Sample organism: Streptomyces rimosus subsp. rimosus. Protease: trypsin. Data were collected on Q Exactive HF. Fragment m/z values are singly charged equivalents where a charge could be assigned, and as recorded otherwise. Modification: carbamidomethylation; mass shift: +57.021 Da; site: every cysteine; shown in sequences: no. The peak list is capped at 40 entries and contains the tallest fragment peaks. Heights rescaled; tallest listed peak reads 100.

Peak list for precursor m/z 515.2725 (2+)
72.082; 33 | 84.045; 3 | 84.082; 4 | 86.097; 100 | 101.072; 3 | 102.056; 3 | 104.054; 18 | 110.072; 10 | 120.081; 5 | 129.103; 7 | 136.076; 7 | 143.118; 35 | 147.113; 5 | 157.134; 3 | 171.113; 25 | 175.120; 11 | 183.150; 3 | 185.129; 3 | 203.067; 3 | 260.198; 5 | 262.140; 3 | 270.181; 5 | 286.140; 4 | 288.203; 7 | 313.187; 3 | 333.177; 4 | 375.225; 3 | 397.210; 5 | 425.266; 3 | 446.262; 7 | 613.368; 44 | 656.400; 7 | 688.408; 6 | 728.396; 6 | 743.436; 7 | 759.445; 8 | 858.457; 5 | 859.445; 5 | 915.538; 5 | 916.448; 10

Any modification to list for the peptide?
No, there is none to report.

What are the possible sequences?
LGMDPVELR, probability 0.99

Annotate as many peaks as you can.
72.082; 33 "immonium V" | 84.045; 3 "immonium E-H2O" | 84.082; 4 "?" | 86.097; 100 "immonium L/I" | 101.072; 3 "?" | 102.056; 3 "immonium E" | 104.054; 18 "immonium M" | 110.072; 10 "?" | 120.081; 5 "?" | 129.103; 7 "?" | 136.076; 7 "?" | 143.118; 35 "a2" | 147.113; 5 "?" | 157.134; 3 "?" | 171.113; 25 "b2" | 175.120; 11 "y1" | 183.150; 3 "?" | 185.129; 3 "?" | 203.067; 3 "?" | 260.198; 5 "?" | 262.140; 3 "?" | 270.181; 5 "?" | 286.140; 4 "?" | 288.203; 7 "y2" | 313.187; 3 "?" | 333.177; 4 "?" | 375.225; 3 "?" | 397.210; 5 "?" | 425.266; 3 "?" | 446.262; 7 "?" | 613.368; 44 "y5" | 656.400; 7 "?" | 688.408; 6 "?" | 728.396; 6 "y6" | 743.436; 7 "?" | 759.445; 8 "?" | 858.457; 5 "?" | 859.445; 5 "?" | 915.538; 5 "?" | 916.448; 10 "?"

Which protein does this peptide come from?
Xanthine dehydrogenase molybdenum-binding subunit (xdhA1, A0ABY3YUA5), residues 368 to 376; the same sequence is also encoded elsewhere (other genes: 1).

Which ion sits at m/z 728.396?
m/z: 728.396 | Ion: y6 | Description: the last 6 residues (DPVELR), charge 1+

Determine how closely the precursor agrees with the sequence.
By calculation the m/z is 515.2735, which means an error of -2.0 ppm.